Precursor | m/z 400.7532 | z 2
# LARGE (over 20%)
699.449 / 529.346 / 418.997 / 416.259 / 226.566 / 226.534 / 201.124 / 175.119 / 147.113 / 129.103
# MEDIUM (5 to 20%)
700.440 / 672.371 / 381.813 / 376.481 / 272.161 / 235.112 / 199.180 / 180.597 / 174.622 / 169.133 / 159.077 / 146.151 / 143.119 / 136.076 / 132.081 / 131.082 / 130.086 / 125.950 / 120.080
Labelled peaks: 175.119: y(1)+, 416.259: y(3)+, 529.346: y(4)+, 699.449: y(6)+, 159.077: b(2)+, 272.161: b(3)+, 131.082: a(2)+
Sequence: TGLILQR
Chance of being right: 0.90
PTMs: none
Formula: C35H65N11O10
Theoretical neutral mass: 799.4916 Da
Precursor mass error: +0.3 ppm
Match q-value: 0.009

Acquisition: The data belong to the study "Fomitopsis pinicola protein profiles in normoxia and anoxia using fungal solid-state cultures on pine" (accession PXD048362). Sample from Fomitopsis pinicola. Digestion of the proteins employed trypsin. Run on Orbitrap Exploris 480.